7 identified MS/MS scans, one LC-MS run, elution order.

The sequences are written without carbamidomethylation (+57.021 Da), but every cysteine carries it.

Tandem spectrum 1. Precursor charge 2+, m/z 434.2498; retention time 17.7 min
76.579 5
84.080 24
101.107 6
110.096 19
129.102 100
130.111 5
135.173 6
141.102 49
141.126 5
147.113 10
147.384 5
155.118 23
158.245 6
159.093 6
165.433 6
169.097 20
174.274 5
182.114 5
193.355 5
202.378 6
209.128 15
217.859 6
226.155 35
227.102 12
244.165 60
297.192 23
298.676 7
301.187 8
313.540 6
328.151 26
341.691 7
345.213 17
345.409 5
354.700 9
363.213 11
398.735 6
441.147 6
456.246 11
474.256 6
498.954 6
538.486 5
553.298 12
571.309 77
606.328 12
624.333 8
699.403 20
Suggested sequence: [Delta:H(2)C(2)]-AAKPETPK, fairly confident, 85%
Mass error: -1.3 ppm
Bonds covered: 6 of 7
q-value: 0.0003
Observed mass: 866.485 Da
Residues the ladder does not order: A1-A2
What each peak is: 129.102 is y1-H2O | 571.309 is y5 | 244.165 is y2 | 141.102 is a2 | 226.155 is y2-H2O | 328.151 is internal-PET | 84.080 is K-NH3 immonium | 297.192 is b3 | 169.097 is b2 | 699.403 is y6 | 345.213 is y3 | 606.328 is b6-H2O | 553.298 is y5-H2O | 227.102 is internal-PE | 456.246 is y4-H2O | 147.113 is y1 | 624.333 is b6 | 341.691 is y6-NH3 2+ | 474.256 is y4 | 101.107 is K immonium

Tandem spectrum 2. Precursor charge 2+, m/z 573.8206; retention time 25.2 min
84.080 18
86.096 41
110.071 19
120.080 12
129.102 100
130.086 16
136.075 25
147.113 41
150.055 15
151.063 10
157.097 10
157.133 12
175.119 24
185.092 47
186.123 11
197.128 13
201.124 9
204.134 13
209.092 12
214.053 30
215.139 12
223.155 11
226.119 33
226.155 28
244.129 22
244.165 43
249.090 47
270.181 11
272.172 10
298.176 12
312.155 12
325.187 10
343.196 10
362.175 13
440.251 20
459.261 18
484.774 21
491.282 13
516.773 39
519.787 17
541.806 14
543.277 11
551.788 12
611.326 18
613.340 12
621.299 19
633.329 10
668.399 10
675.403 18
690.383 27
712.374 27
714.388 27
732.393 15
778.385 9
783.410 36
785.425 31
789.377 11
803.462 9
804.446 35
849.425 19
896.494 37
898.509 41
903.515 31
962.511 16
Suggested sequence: DKVQ[Deamidated]AIVSGTK, confident, 98%
Mass error: -2.2 ppm
Bonds covered: 6 of 10
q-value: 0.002
Observed mass: 1145.627 Da
Residues the ladder does not order: D1-K2, V7-T10
What each peak is: 129.102 is y1-H2O | 147.113 is y1 | 86.096 is L/I immonium | 804.446 is y8 | 226.119 is b2-H2O | 903.515 is y9 | 244.129 is b2 | 84.080 is K-NH3 immonium | 675.403 is y7 | 130.086 is y1-NH3 | 491.282 is y5 | 543.277 is b5 | 343.196 is b3 | 325.187 is b3-H2O

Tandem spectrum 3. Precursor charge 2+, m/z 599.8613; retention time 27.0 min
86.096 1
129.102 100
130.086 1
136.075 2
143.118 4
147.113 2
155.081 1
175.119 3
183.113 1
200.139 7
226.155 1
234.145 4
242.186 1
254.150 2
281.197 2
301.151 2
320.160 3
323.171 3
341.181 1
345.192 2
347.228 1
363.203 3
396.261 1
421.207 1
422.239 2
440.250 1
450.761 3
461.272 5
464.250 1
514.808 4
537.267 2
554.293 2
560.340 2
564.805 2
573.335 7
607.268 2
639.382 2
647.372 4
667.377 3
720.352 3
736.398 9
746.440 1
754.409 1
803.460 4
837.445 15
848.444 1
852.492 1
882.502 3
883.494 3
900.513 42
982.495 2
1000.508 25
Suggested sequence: GLKPGVSVNLSK, confident, 99%
Mass error: -0.1 ppm
Bonds covered: 10 of 11
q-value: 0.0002
Observed mass: 1197.708 Da
Cleavage: one end was not made by the enzyme
Residues the ladder does not order: G1-L2
What each peak is: 129.102 is y1-H2O | 900.513 is y9 | 461.272 is y4 | 514.808 is y10 2+ | 647.372 is y6 | 234.145 is y2 | 143.118 is a2 | 803.460 is y8 | 883.494 is y9-NH3 | 882.502 is y9-H2O | 450.761 is y9 2+ | 554.293 is internal-PGVSVN | 254.150 is internal-PGV | 639.382 is b7 | 281.197 is b3-H2O | 147.113 is y1 | 301.151 is internal-SVN | 560.340 is y5 | 341.181 is internal-PGVS | 396.261 is b4 | 440.250 is internal-PGVSV | 86.096 is L/I immonium | 746.440 is y7 | 130.086 is y1-NH3 | 852.492 is b9 | 347.228 is y3

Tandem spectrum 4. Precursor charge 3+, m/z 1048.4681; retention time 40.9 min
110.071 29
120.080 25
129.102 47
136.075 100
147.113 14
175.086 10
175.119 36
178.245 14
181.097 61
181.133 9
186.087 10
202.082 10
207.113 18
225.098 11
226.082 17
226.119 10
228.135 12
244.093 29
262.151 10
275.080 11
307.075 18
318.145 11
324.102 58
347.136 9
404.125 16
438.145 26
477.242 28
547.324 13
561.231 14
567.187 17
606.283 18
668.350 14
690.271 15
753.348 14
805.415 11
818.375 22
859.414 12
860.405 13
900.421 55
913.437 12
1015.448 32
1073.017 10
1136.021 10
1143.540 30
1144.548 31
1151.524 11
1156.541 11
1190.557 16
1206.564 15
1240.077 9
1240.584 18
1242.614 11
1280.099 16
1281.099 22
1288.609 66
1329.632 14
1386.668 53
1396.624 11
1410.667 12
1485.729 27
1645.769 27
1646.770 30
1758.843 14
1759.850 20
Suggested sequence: YCNEPGYNEEKLCVGSVKDFFESQSR as its M+1 isotope, confident, 99%
Bonds covered: 19 of 25
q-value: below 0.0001
Observed mass: 3142.382 Da (M+1 peak)
Residues the ladder does not order: Y1-C2, G6-N8, E9-K11, S23-Q24
What each peak is: 136.075 is Y immonium | 1288.609 is y22 2+ | 324.102 is b2 | 900.421 is y7 | 1386.668 is y12 | 175.119 is y1 | 1015.448 is y8 | 1144.548 is y9 isotope | 1646.770 is y14 isotope | 1143.540 is y9 | 244.093 is internal-NE | 477.242 is y4 | 1485.729 is y13 | 1645.769 is y14 | 438.145 is b3 | 120.080 is F immonium | 1759.850 is y15 isotope | 1240.584 is y21 2+ isotope | 606.283 is y5 | 567.187 is b4 | 226.082 is internal-NE-H2O | 1280.099 is y22-NH3 2+ | 404.125 is internal-CNE | 690.271 is internal-PGYNEE | 1758.843 is y15 | 753.348 is y6 | 1329.632 is y11 | 561.231 is internal-PGYNE | 1242.614 is y10 | 275.080 is internal-CN | 318.145 is internal-PGY | 1073.017 is y18 2+ | 262.151 is y2 | 1240.077 is y21 2+

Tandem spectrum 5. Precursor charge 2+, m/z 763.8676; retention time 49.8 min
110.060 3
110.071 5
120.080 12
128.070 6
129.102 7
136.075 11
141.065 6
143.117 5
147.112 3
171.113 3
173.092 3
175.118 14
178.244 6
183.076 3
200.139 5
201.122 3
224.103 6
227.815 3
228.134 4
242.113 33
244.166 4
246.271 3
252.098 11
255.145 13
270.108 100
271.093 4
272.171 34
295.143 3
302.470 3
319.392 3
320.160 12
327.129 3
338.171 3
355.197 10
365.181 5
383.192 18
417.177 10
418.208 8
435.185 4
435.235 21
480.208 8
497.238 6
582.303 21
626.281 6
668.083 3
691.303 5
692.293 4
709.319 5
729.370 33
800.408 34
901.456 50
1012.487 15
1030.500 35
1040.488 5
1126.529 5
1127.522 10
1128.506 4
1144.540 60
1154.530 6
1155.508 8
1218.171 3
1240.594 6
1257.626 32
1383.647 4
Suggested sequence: [Delta:H(2)C(2)]-ENLNETAFFYPR, fairly confident, 90%
Mass error: +0.3 ppm
Bonds covered: 10 of 11
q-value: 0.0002
Observed mass: 1525.721 Da
Residues the ladder does not order: E1-N2
What each peak is: 270.108 is b2 | 1144.540 is y9 | 901.456 is y7 | 1030.500 is y8 | 800.408 is y6 | 272.171 is y2 | 242.113 is a2 | 729.370 is y5 | 1257.626 is y10 | 435.235 is y3 | 582.303 is y4 | 383.192 is b3 | 1012.487 is y8-H2O | 175.118 is y1 | 255.145 is y2-NH3 | 320.160 is internal-TAF | 120.080 is F immonium | 136.075 is Y immonium | 252.098 is b2-H2O | 355.197 is a3 | 1127.522 is y9-NH3 | 480.208 is b4-NH3 | 418.208 is y3-NH3 | 1240.594 is y10-NH3 | 128.070 is a1 | 497.238 is b4 | 626.281 is b5 | 365.181 is b3-H2O | 709.319 is b6-H2O | 1126.529 is y9-H2O | 200.139 is internal-NL-CO | 228.134 is internal-NL | 295.143 is internal-FF | 173.092 is internal-TA

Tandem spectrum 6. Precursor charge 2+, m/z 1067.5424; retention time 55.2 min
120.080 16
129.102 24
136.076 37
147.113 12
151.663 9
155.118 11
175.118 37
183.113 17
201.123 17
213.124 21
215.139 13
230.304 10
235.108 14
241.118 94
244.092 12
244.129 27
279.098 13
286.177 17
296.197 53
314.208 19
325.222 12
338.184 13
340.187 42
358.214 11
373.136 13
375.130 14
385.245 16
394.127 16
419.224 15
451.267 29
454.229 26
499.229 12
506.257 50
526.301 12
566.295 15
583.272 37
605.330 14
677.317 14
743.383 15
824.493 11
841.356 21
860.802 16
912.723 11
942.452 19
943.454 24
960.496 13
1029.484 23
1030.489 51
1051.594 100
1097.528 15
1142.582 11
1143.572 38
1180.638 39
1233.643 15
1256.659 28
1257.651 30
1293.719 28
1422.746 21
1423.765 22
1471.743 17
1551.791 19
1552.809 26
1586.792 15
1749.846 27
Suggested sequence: [Delta:H(2)C(2)]-VDVNEEEIEPFLKDIYR, fairly confident, 90%
Mass error: +3.4 ppm
Bonds covered: 11 of 16
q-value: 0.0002
Observed mass: 2133.070 Da
Residues the ladder does not order: V1-D2, P10-K13
What each peak is: 1051.594 is y8 | 241.118 is b2 | 340.187 is b3 | 1180.638 is y9 | 583.272 is b5 | 175.118 is y1 | 136.076 is Y immonium | 451.267 is y3 | 1293.719 is y10 | 244.129 is internal-KD | 454.229 is b4 | 841.356 is b7 | 213.124 is a2 | 120.080 is F immonium | 566.295 is y4 | 338.184 is y2 | 373.136 is internal-NEE | 526.301 is y8 2+ | 244.092 is internal-NE | 358.214 is internal-PFL

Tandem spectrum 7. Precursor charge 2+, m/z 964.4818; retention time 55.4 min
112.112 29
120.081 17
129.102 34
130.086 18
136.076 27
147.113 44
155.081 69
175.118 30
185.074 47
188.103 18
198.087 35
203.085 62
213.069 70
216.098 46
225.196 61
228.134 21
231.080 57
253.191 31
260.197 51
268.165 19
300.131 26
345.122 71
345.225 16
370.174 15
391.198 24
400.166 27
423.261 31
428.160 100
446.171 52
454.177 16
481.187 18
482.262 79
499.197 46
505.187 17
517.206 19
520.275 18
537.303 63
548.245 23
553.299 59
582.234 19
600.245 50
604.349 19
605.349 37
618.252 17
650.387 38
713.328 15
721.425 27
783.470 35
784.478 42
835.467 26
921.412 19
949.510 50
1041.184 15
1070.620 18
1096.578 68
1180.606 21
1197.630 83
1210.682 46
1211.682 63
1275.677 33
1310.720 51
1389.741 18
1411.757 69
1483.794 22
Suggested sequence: [Acetyl]-GMNTATLTFNNALNYLK, fairly confident, 90%
Mass error: -1.0 ppm
Bonds covered: 15 of 16
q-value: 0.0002
Observed mass: 1926.949 Da
Residues the ladder does not order: G1-M2
What each peak is: 428.160 is b4-H2O | 1197.630 is y10 | 345.122 is b3 | 213.069 is b2-H2O | 1411.757 is y12 | 1096.578 is y9 | 537.303 is y4 | 203.085 is a2 | 231.080 is b2 | 446.171 is b4 | 260.197 is y2 | 1310.720 is y11 | 949.510 is y8 | 600.245 is b6-H2O | 216.098 is internal-NT | 499.197 is b5-H2O | 147.113 is y1 | 650.387 is y5 | 198.087 is internal-NT-H2O | 129.102 is y1-H2O | 423.261 is y3 | 136.076 is Y immonium | 721.425 is y6 | 835.467 is y7 | 300.131 is internal-NNA | 391.198 is internal-LNY | 228.134 is internal-LN | 1180.606 is y10-NH3 | 517.206 is b5 | 188.103 is internal-NT-CO | 520.275 is y4-NH3 | 130.086 is y1-NH3 | 120.081 is F immonium | 618.252 is b6 | 713.328 is b7-H2O

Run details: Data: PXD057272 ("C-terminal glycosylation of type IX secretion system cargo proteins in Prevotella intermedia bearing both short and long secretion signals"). Organism(s): Prevotella intermedia ATCC 25611 = DSM 20706. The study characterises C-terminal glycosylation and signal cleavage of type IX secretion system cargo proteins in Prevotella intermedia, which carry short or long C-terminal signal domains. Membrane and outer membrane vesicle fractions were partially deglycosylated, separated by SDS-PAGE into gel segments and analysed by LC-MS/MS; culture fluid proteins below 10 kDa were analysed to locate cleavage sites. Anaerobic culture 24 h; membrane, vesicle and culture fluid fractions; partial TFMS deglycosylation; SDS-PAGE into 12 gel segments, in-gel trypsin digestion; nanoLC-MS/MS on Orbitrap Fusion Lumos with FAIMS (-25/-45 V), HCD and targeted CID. Sample conditions: strain: ATCC 25611; medium: brain-heart infusion and tryptic soy broth with hemin, vitamin K and cysteine; time: 24 h growth. The proteins were cleaved with trypsin. Mass spectrometer used: Orbitrap Fusion Lumos.